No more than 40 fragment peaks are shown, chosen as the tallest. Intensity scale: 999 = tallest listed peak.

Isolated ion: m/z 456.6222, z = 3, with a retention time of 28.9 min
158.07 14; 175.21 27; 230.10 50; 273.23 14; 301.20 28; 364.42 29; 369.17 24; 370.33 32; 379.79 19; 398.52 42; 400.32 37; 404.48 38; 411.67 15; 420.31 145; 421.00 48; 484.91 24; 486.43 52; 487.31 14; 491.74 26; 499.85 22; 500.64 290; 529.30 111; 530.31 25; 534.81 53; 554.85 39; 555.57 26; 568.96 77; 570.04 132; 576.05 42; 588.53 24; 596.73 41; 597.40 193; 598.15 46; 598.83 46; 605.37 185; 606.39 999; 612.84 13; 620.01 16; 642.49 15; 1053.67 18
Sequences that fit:
- (tmt)-AVEIK(tmt)HGR, near certain
Modified residues: a TMT 6/10/11-plex tag on the N-terminus and a TMT 6/10/11-plex tag on K5 | Formula: C55[13C]8H108N16[15N]2O15 | Monoisotopic mass: 1366.8451 Da | Error: -0.2 ppm | Bonds covered: 7 of 7 | Measured neutral mass: 1366.845 Da | Order taken from the database: none
Annotation:
175.21,y1
301.20,b1
369.17,y3
400.32,b2
420.31,y5(2+)
484.91,y6(2+)
500.64,b5(2+)
529.30,b3
530.31,b3+i
568.96,b6(2+)
588.53,b7-H2O(2+)
597.40,b7(2+)
642.49,b4

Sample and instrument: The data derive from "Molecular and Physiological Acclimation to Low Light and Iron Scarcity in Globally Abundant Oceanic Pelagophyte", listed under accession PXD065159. The sample was prepared from Pelagomonas calceolata. The sample: strain: CCMP1756; material: cells; medium: Aquil synthetic seawater; mixed conditions: iron replete, deplete and resupply at high and low light, day and night, plus pooled reference; fraction: 3. Digestion enzyme: trypsin. These are CID spectra acquired on LTQ Orbitrap Velos. Fragments were measured at unit resolution, so match them within 0.5 m/z.